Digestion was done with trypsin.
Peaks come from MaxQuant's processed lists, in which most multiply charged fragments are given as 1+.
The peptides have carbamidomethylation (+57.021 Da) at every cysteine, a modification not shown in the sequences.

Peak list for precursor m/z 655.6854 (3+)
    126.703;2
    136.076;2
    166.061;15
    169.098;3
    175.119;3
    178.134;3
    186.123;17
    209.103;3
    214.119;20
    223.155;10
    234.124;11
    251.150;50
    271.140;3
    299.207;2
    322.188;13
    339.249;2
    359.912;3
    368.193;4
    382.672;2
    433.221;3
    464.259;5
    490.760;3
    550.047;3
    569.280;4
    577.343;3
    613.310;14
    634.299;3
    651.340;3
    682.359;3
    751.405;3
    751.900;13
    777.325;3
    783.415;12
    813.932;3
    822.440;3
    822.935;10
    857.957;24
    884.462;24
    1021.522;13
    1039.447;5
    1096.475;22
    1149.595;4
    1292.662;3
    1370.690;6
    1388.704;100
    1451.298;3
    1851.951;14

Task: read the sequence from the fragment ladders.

Charge 3+ and m/z 655.6854 put the neutral mass of the precursor at 1964.034 Da.

The y series goes from the C-terminus, and its starting value is water plus a proton (19.018):
y1 175.119: +156.101 = R
y? 569.280: +394.161 = an open gap
y? 682.359: +113.079 = L/I
y? 783.415: +101.056 = T
y? 884.462: +101.047 = T
y? 1021.522: +137.060 = H
y? 1149.595: +128.073 = Q
y? 1388.704: +239.109 = an open gap
y? 1851.951: +463.247 = an open gap
Difference between MH+ and the last y ion: 113.09 = L/I

From the N-terminus, the b series, with one proton (1.007) as its origin:
b2 251.150: +250.143 = maybe H + L/I; order not shown
b3 322.188: +71.038 = A
b5 464.259: +142.071 = possibly A + A
b6 577.343: +113.084 = L/I

From b 251.150, y 1851.951 and the neutral mass: 137.05 = H

Together the steps give LHA{142.071}L{239.109}QHTTL{394.161}R, with each open stretch written as its mass. I and L are not distinguished.

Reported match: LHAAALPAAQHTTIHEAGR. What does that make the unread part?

142.071 = AA (calculated 142.074)
239.109 = PAA (calculated 239.127)
394.161 = HEAG (calculated 394.160)
The peptide's calculated mass is 1964.034 Da.

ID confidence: 99%
Fragment assignments:
- internal PA, 169.098
- y1, 175.119
- internal HA, 209.103
- internal AAA, 214.119
- a2, 223.155
- b2, 251.150
- internal AAQ, 271.140
- b3, 322.188
- internal PAAQ, 368.193
- b5, 464.259
- y5, 569.280
- b6, 577.343
- y6, 682.359
- y14^2+, 751.405
- y7, 783.415
- y16-NH3^2+, 813.932
- y16^2+, 822.440
- b16-H2O^2+, 822.935
- y17^2+, 857.957
- y8, 884.462
- y9, 1021.522
- y10, 1149.595
- y13-H2O, 1370.690
- y13, 1388.704
- y18, 1851.951